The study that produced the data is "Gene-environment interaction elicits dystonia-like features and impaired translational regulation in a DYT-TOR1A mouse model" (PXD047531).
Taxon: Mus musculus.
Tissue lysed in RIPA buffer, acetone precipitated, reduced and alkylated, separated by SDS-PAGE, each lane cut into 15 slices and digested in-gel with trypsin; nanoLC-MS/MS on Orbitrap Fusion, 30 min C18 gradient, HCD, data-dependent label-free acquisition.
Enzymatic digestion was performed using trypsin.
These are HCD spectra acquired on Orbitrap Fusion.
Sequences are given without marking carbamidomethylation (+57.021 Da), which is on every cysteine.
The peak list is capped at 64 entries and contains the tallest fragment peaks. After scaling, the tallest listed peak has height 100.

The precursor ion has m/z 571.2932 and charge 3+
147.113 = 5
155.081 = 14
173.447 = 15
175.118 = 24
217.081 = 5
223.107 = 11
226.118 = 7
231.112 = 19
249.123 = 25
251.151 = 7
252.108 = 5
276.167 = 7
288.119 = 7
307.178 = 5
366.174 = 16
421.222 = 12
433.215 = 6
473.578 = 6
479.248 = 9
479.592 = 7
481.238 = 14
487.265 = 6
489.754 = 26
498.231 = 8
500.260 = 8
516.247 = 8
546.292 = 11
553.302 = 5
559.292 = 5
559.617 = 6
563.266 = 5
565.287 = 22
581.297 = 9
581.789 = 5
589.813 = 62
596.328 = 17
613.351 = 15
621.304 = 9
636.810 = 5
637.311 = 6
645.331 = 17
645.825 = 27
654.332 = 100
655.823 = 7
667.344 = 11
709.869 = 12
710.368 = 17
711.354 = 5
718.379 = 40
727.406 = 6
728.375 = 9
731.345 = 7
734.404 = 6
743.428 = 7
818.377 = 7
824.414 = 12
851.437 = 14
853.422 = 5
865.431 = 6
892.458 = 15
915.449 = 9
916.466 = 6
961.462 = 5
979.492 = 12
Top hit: EFKESLHNNPANRR
Posterior probability: 99%
PTMs: none; Chemical formula: C72H114N26O23; Mass error: +1.6 ppm; Backbone bonds with an ion: 9 of 13; Protein match: Voltage-dependent calcium channel gamma-3 subunit (Cacng3, Q9JJV5); Location: 298-311; Protein's organism: Mus musculus
Labelled peaks: y1 175.118, int(ES) 217.081, a2 249.123, int(LH) 251.151, int(HN) 252.108, y5^2 307.178, y7^2 421.222, y8-17^2 481.238, y8^2 489.754, b4-18 516.247, y9^2 546.292, p-18^3 565.287, y10-17^2 581.297, y10^2 589.813, y5-17 596.328, y5 613.351, y11-18^2 645.331, y11-17^2 645.825, y11^2 654.332, y12-17^2 709.869, y6-17 710.368, y12^2 718.379, y6 727.406, y7-17 824.414, b7-18 853.422, y8-17 961.462